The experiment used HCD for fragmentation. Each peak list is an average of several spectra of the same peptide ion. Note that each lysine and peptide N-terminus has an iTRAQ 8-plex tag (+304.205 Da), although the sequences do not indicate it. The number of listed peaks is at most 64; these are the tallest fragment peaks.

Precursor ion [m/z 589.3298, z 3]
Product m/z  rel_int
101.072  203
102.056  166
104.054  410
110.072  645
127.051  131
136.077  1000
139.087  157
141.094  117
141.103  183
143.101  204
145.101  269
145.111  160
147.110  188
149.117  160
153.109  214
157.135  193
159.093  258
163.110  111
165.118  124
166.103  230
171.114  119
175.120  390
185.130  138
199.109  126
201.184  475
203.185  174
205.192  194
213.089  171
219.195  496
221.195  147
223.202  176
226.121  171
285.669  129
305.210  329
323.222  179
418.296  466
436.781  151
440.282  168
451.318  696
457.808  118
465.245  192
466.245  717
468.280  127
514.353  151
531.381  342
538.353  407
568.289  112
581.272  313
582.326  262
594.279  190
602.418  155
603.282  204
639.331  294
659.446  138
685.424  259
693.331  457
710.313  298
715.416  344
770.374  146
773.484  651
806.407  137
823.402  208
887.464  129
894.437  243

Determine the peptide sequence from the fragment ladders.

With a charge of 3+, the precursor at m/z 589.3298 amounts to 1764.968 Da as a neutral molecule.

y ions read from the C-terminal end; the starting point is water plus a proton (19.018):
y1 175.120: +156.102 = R
y? 466.245: +291.125 = possibly Q + Y (order not shown)
y? 581.272: +115.027 = a mass that would fit D
y? 710.313: +129.041 = E
y? 823.402: +113.089 = L/I
y? 894.437: +71.035 = A
From the last y ion up to MH+: 871.54 = unidentified residues

b series, read from the N-terminus, beginning at a proton (1.007):
b1 418.296: +417.289 = L/I with the terminal +304.21
b2 531.381: +113.085 = L/I
b3 602.418: +71.037 = A
b4 659.446: +57.028 = G
b5 773.484: +114.038 = N

Between the cleavages of b 773.484 and y 894.437, by the precursor mass: 99.06 = V

Putting the steps together: LLAGNVALE[115.027][291.125]R. This is not a full sequence. Any L could be I.

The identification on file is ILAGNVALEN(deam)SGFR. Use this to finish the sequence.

N(deam) weighs 115.027, for the gap of 115.027.
SGF weighs 291.122, for the gap of 291.125.
Calculated mass 1764.968 Da; observed 1764.968 Da.

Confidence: confident
Assigned peaks: 102.056 (Imm-E) | 175.120 (y1) | 305.210 (whole tag) | 418.296 (b1) | 466.245 (y4) | 531.381 (b2) | 581.272 (y5) | 602.418 (b3) | 659.446 (b4) | 710.313 (y6) | 773.484 (b5) | 823.402 (y7) | 894.437 (y8)